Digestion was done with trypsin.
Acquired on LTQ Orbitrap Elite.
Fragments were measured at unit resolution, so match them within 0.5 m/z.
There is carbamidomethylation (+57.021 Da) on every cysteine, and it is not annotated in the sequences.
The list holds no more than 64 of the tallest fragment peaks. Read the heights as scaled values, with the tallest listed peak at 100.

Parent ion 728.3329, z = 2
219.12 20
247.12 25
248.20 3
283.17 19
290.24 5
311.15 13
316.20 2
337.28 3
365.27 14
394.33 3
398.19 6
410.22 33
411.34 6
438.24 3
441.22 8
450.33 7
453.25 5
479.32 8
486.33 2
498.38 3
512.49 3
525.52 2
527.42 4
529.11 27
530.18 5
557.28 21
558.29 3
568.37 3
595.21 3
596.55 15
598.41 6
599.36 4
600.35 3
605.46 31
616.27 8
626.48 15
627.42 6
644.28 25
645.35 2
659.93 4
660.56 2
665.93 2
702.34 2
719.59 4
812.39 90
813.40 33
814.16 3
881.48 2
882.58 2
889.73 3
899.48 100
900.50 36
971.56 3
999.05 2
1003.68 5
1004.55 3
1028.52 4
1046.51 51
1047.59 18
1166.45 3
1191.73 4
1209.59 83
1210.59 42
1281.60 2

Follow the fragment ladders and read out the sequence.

From precursor m/z 728.3329 and charge 2+, the neutral mass comes to 1454.651 Da.

For the y series, read from the C-terminus and start from water plus a proton (19.018):
y2 290.24: +271.22 = possibly D + R
y3 453.25: +163.01 = Y
y4 568.37: +115.12 = D
y6 812.39: +244.02 = possibly D + E, or F + P, or L/I + M, or M(+15.99) + P
y7 899.48: +87.09 = S
y8 1046.51: +147.03 = F
y9 1209.59: +163.08 = Y
MH+ exceeds the last y ion by 246.07, corresponding to possibly D + M, or F + V, or M(+15.99) + V

With a proton (1.007) as the starting point, the b ladder from the N-terminus reads:
b2 247.12: +246.11 = possibly D + M, or F + V, or M(+15.99) + V
b3 410.22: +163.10 = Y
b4 557.28: +147.06 = F
b5 644.28: +87.00 = S
b 1166.45: +522.17 = an open gap
b 1281.60: +115.15 = D
MH+ minus water minus the last b ion: 156.05 = R

Reading, N- to C-terminus: <246.11>YFS<244.02>DYDR (unresolved stretches are given as masses).

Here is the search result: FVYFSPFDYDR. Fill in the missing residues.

FV weighs 246.137, for the gap of 246.11.
PF weighs 244.121, for the gap of 244.02.
Whole peptide: calculated 1454.651 Da, measured 1454.651.

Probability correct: 99%
Assignments:
ion	m/z
a2	219.12
b2	247.12
y2	290.24
b3	410.22
b3 isotope	411.34
y7-H2O++	441.22
y7++	450.33
y3	453.25
b4	557.28
b4 isotope	558.29
y4	568.37
y9-H2O++	596.55
y9++	605.46
a5	616.27
b5	644.28
b5 isotope	645.35
y6	812.39
y6 isotope	813.40
y7-H2O	881.48
y7	899.48
y7 isotope	900.50
y8-H2O	1028.52
y8	1046.51
y8 isotope	1047.59
b9	1166.45
y9	1209.59
y9 isotope	1210.59
b10	1281.60